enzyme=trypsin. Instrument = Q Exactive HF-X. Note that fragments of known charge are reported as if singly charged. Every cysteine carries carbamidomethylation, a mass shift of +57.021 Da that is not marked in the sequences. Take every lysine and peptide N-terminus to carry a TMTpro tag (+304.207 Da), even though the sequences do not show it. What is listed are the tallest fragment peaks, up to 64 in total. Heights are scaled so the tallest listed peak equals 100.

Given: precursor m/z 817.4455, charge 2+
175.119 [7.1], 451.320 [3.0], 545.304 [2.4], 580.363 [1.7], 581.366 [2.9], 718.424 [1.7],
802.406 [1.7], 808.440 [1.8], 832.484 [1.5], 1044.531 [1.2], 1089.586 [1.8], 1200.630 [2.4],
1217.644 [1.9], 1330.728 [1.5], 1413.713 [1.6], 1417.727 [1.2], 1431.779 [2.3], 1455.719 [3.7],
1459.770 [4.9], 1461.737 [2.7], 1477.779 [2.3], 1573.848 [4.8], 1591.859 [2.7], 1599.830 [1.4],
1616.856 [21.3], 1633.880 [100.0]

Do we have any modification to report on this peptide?
Nope.

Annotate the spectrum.
175.119	y_1
545.304	y_4
802.406	y_6
808.440	precursor-H2O++
832.484	b_4
1044.531	y_8
1089.586	b_6
1200.630	y_9
1217.644	b_7
1330.728	b_8
1431.779	a_9
1459.770	b_9
1633.880	precursor

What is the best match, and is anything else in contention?
ERLEQEQLER (secure)

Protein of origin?
Protein enabled homolog (ENAH, A0A9F2R131), residues 194 to 203.

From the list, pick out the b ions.
b4, b6, b7, b8 and b9.